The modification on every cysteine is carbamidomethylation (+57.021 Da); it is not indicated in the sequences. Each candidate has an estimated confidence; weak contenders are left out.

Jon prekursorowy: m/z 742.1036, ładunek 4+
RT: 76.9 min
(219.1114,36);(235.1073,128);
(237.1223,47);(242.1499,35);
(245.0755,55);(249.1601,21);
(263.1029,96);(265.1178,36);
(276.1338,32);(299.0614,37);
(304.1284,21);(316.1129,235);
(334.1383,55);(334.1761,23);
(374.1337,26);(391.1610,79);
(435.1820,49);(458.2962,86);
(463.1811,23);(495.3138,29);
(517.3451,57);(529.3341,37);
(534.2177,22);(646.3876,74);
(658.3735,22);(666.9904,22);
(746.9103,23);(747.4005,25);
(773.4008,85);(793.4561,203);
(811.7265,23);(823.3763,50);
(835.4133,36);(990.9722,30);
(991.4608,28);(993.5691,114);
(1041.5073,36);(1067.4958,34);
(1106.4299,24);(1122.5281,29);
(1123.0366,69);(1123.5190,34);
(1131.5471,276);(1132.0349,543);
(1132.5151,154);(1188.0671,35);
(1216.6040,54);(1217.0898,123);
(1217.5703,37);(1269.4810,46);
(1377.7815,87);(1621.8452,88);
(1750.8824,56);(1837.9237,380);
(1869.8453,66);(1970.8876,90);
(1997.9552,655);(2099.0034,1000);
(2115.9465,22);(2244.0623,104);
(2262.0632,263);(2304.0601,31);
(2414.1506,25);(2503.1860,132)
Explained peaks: 517.3451 (y_4), 646.3876 (y_5), 793.4561 (y_6), 993.5691 (y_8), 1377.7815 (y_11), 746.9103 (y_12^2), 1621.8452 (y_13), 1750.8824 (y_14), 1837.9237 (y_15), 1997.9552 (y_16), 2099.0034 (y_17), 2262.0632 (y_18), 1131.5471 (y_18^2), 1188.0671 (y_19^2), 2503.1860 (y_21), 316.1129 (b_3), 463.1811 (b_4), 534.2177 (b_5), 990.9722 (y_16-NH3^2), 2244.0623 (y_18-H2O), 1122.5281 (y_18-H2O^2), 2414.1506 (y_20-H2O), 219.1114 (internal FA), 235.1073 (internal DF-CO), 237.1223 (internal YT-CO), 242.1499 (internal AGI), 245.0755 (internal ED), 263.1029 (internal DF), 265.1178 (internal YT), 276.1338 (internal FAG), 334.1383 (internal DFA), 334.1761 (internal GIY), 391.1610 (internal DFAG), 1123.0366 (y_18-H2O^2 iso1)
Putative peptide: AEDFAGIYTCSEEDRLDSIFETIRK (prob. 99%)
Modified residues: only the fixed ones; Theoretical neutral mass: 2964.3811 Da; Error: +1.4 ppm; From protein: CBS domain-containing protein (SMACR_07041, A0A8S8ZXC3); Residues: 337-361; Protein's organism: Sordaria macrospora; Precursor neutral mass: 2964.385 Da

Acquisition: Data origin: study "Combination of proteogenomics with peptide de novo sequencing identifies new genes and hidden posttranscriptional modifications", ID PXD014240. Biological source: Sordaria macrospora. Recorded for this sample: strain: R19027 (wild type); genotype: wild type; genome: PRJNA391581; material: mycelium; time: 7 days; medium: BMM liquid medium; method: trypsin digestion, pH 8. Proteolytic enzyme: trypsin.